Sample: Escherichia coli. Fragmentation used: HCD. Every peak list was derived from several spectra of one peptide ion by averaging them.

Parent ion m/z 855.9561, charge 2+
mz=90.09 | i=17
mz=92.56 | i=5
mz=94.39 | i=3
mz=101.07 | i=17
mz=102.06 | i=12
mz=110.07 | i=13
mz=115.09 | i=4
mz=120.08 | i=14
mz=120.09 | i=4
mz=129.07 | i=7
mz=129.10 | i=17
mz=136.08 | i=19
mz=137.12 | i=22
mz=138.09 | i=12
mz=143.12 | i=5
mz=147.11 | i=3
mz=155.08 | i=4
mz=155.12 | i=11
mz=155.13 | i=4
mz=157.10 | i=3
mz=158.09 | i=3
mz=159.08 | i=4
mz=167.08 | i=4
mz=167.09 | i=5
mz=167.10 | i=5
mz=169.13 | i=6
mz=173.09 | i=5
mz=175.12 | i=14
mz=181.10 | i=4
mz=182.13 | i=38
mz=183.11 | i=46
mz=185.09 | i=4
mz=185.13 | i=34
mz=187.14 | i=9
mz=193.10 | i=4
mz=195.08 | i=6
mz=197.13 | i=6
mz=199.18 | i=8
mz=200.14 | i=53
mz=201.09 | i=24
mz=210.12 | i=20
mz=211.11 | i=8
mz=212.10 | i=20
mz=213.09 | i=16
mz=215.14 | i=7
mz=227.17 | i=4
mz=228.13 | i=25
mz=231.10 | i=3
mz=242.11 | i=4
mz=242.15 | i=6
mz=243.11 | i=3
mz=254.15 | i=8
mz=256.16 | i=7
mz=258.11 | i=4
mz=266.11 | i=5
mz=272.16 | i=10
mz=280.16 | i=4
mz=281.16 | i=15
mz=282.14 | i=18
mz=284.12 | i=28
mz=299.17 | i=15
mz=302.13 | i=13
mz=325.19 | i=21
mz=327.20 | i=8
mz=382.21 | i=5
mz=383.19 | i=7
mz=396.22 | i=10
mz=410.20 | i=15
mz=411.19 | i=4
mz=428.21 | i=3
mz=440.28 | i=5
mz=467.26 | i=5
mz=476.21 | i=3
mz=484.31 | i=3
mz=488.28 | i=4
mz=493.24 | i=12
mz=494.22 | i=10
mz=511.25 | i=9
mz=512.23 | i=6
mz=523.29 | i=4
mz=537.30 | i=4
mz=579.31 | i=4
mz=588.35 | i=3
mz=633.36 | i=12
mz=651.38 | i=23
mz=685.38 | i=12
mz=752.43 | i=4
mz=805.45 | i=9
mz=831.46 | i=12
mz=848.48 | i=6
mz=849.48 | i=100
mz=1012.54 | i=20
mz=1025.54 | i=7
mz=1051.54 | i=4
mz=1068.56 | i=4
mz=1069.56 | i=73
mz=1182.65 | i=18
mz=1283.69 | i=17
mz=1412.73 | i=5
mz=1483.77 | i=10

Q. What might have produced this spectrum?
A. QVAETIGYPTPNLAAR(+10)
How sure: 0.99
Alternatives: nothing close

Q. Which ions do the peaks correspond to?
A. 185.13 y1, 256.16 y2, 327.20 y3, 440.28 y4, 651.38 y6, 752.43 y7, 849.48 y8, 1012.54 y9, 1069.56 y10, 1182.65 y11, 1283.69 y12, 1412.73 y13, 1483.77 y14, 228.13 b2, 299.17 b3, 428.21 b4, 537.30 y5-NH3, 831.46 y8-H2O, 210.12 b2-H2O, 211.11 b2-NH3, 281.16 b3-H2O, 282.14 b3-NH3, 410.20 b4-H2O, 411.19 b4-NH3, 511.25 b5-H2O, 512.23 b5-NH3, 101.07 a1, 200.14 a2, 173.09 internal AE-CO, 187.14 internal TI-CO, 197.13 internal TI-H2O, 201.09 internal AE, 212.10 internal PN, 213.09 internal ET-H2O, 215.14 internal TI, 231.10 internal ET, 254.15 internal TIG-H2O, 272.16 internal TIG, 284.12 internal AET-H2O, 302.13 internal AET, 325.19 internal PNL, 396.22 internal PNLA, 467.26 internal PNLAA, 523.29 internal PTPNL, 102.06 imm. E, 136.08 imm. Y

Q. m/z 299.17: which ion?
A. m/z 299.17 is assigned as b3, that is, the first 3 residues (QVA), charge 1+.

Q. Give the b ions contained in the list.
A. b2, b3 and b4.

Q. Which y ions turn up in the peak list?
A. y1, y2, y3, y4, y6, y7, y8, y9, y10, y11, y12, y13 and y14.